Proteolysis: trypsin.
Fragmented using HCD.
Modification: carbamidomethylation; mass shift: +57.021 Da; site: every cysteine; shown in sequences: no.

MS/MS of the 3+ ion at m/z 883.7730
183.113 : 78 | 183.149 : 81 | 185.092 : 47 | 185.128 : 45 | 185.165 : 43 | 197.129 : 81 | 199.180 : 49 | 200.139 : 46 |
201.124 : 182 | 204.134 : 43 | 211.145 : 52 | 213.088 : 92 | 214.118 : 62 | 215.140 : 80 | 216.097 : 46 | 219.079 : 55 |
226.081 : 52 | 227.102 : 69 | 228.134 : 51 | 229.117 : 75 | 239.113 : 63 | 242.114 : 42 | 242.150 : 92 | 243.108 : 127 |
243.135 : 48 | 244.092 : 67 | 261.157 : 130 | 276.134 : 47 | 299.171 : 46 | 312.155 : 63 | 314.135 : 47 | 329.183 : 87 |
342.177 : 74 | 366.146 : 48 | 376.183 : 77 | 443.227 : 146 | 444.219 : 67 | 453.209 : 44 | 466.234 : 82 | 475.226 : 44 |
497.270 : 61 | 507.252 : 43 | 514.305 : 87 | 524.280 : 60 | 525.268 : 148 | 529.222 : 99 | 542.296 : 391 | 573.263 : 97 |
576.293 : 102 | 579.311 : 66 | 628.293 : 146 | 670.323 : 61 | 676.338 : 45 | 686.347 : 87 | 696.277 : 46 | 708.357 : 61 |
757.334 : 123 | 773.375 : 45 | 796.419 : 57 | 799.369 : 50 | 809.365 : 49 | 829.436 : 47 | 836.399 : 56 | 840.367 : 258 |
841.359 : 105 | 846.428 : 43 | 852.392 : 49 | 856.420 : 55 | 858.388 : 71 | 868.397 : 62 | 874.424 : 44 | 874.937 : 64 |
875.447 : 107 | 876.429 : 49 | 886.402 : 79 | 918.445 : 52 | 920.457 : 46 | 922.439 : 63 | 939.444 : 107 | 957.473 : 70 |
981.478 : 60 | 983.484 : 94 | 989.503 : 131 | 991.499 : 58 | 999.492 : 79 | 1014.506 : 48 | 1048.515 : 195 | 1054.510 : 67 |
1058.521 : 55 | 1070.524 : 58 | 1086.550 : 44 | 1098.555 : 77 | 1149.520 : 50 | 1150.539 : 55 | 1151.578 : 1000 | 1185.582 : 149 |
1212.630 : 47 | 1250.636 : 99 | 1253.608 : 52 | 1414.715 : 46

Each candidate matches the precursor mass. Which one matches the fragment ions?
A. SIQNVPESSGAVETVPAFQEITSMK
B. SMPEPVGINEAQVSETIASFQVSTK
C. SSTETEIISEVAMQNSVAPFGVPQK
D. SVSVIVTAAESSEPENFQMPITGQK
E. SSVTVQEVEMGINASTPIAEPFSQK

A = SIQNVPESSGAVETVPAFQEITSMK. Ion types: b and y; matched: 15 for A, 3 for B, 0 for C, 1 for D and 0 for E.

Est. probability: 99%
Ion assignments:
- 466.234: y4
- 579.311: y5
- 708.357: y6
- 983.484: y8
- 1054.510: y9
- 1151.578: y10
- 576.293: y10(2+)
- 1250.636: y11
- 676.338: y12(2+)
- 201.124: b2
- 329.183: b3
- 443.227: b4
- 542.296: b5
- 999.492: b10
- 1070.524: b11
- 183.113: b2-18
- 312.155: b3-17
- 524.280: b5-18
- 525.268: b5-17
- 981.478: b10-18
- 216.097: int SGA
- 228.134: int GAV
- 314.135: int PES
- 342.177: int QNV
- 529.222: int PESSGA
- 573.263: int PAFQE
- 686.347: int PAFQEI